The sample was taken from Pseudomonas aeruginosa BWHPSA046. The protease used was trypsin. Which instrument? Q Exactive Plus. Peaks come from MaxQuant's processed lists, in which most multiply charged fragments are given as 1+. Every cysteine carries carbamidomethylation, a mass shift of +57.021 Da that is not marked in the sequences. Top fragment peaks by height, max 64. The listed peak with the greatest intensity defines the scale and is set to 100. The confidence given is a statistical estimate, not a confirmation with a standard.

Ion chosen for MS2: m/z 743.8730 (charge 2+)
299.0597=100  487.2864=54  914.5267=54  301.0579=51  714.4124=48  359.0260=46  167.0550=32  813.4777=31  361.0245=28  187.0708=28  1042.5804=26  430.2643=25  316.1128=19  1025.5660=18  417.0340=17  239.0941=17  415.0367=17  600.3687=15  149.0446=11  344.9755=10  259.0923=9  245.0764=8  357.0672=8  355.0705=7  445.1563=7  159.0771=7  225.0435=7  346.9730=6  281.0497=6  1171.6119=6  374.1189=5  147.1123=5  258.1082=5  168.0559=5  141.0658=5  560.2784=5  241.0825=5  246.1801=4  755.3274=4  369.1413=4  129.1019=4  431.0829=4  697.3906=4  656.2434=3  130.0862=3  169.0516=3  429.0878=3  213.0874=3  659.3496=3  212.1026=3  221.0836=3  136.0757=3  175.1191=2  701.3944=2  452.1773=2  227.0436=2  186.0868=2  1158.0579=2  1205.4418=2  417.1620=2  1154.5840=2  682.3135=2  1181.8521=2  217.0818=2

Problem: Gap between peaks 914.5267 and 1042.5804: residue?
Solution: Gap: 128.0537 | Match: glutamine (Q) | Residue mass: 128.0586

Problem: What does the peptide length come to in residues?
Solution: Length: 14 residues.

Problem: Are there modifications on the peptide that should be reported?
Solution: No modifications to list.

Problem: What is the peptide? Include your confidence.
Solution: ADEEQTVNIGPSVK (0.99)

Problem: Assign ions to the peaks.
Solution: 129.1019 = y1-H2O; 130.0862 = y1-NH3; 147.1123 = y1; 159.0771 = a2; 187.0708 = b2; 217.0818 = DE-CO internal; 241.0825 = EE-H2O internal; 245.0764 = DE internal; 246.1801 = y2; 258.1082 = EQ internal; 259.0923 = EE internal; 316.1128 = b3; 374.1189 = DEE internal; 417.1620 = a4; 430.2643 = y4; 445.1563 = b4; 487.2864 = y5; 600.3687 = y6; 656.2434 = b6-H2O; 697.3906 = y7-NH3; 714.4124 = y7; 813.4777 = y8; 914.5267 = y9; 1025.5660 = y10-NH3; 1042.5804 = y10

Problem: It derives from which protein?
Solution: NH(3)-dependent NAD(+) synthetase (nadE, Q9HUP3), residues 107 to 120.